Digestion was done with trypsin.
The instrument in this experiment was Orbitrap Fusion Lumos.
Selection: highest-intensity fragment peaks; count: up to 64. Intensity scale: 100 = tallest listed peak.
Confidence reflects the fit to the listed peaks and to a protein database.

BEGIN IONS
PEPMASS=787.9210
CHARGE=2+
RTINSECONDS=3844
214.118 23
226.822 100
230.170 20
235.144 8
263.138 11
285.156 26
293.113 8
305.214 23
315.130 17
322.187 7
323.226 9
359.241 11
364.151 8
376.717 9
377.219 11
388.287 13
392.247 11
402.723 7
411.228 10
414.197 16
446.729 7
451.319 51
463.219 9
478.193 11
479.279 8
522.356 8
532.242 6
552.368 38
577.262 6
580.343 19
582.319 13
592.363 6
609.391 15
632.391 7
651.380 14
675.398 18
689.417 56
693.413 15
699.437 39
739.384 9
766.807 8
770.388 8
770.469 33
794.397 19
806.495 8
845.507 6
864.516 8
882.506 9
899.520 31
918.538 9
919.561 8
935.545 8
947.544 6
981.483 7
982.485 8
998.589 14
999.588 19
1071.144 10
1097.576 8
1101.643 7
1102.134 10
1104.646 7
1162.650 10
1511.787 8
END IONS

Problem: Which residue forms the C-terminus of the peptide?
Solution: Lysine (K).

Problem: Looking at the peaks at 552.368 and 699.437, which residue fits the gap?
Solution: For a gap of 147.069, the match is phenylalanine (F), with residue mass 147.068.

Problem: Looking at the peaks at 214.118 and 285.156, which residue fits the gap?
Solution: A residue mass of 71.037, that of alanine (A), matches the observed gap of 71.038.

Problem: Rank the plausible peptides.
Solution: VNAEYVEAFTK(+304.21) - near certain

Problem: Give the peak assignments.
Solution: {"214.118": "b2", "285.156": "b3", "305.214": "whole tag", "315.130": "NAE internal", "364.151": "AEY internal", "414.197": "b4", "451.319": "y1", "463.219": "AEYV internal", "478.193": "NAEY internal", "552.368": "y2", "577.262": "b5", "699.437": "y3", "770.469": "y4", "899.520": "y5", "998.589": "y6"}

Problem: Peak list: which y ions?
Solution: y1, y2, y3, y4, y5 and y6.

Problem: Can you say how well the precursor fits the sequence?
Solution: The mass error is -2.4 ppm, as the calculated m/z is 787.9229.

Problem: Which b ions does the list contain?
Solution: b2, b3, b4 and b5.